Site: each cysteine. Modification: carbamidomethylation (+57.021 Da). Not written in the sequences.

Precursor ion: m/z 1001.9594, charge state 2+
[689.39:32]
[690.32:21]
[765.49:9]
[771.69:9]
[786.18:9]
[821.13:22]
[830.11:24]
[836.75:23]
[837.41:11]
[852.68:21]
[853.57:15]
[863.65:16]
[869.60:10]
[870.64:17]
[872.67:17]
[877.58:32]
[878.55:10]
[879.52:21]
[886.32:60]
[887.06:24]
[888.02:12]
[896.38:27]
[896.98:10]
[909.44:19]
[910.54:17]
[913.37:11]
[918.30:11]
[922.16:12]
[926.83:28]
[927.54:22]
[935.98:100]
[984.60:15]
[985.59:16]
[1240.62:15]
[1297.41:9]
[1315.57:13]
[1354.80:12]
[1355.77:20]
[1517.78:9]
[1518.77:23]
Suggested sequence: VISWYDNESGYSNRVVD
Confidence: firm
Chemical formula: C88H127N23O31 | Theoretical neutral mass: 2001.9068 Da | Explained intensity: 19% | Backbone bonds with an ion: 5 of 16 | Precursor neutral mass: 2001.904 Da | Specificity: one end was not made by the enzyme
Annotation: 689.39 -> y6, 852.68 -> y14(2+) or y7, 886.32 -> b15(2+), 909.44 -> y8, 1354.80 -> y12, 1517.78 -> y13

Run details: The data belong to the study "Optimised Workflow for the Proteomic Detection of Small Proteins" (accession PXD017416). The sample is from Bacillus subtilis subsp. subtilis str. 168. Sample details: strain: 168 trp+; material: cells (intracellular proteins); extract: Lys-C digest; method: LTQ Orbitrap Elite, CID. The fragments were produced by CID. Low-resolution MS/MS; allow 0.5 m/z on fragment masses.